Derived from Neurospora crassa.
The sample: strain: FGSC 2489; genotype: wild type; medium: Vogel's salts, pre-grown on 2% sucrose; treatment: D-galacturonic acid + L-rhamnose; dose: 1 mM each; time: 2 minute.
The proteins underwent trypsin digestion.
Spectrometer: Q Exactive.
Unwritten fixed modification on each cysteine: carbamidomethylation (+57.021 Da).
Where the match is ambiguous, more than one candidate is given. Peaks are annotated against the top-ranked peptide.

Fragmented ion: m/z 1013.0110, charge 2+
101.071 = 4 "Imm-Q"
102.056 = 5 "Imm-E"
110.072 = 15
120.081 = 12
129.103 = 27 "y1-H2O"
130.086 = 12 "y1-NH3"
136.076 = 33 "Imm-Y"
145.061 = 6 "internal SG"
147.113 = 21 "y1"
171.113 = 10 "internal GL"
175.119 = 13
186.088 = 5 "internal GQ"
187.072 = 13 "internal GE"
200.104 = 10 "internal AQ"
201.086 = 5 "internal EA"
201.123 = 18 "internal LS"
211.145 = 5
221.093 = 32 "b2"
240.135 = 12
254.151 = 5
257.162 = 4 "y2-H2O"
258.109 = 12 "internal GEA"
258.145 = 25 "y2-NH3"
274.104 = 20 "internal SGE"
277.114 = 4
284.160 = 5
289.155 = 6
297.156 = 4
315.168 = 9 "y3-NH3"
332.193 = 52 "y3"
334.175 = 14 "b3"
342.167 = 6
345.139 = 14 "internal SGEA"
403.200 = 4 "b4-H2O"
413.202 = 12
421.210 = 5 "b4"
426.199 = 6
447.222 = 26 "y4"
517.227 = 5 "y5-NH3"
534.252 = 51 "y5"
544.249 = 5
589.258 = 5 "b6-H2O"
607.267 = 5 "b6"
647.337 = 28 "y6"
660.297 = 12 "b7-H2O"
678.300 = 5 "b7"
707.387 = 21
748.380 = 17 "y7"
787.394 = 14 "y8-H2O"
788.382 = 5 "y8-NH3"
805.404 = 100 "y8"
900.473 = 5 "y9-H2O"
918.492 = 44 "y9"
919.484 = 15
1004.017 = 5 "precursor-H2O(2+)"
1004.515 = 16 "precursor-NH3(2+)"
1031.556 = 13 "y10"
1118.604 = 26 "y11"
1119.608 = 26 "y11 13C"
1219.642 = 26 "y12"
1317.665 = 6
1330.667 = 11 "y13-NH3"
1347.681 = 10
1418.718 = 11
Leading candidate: YGLSGEAQTSLIGTLSDGQK (prob. 99%)
Theoretical neutral mass: 2024.0062 Da
Bond coverage: 16 of 19
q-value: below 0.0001
Measured neutral mass: 2024.007 Da
Residues whose order the peaks leave open: Y1-G2, G5-E6, G18-Q19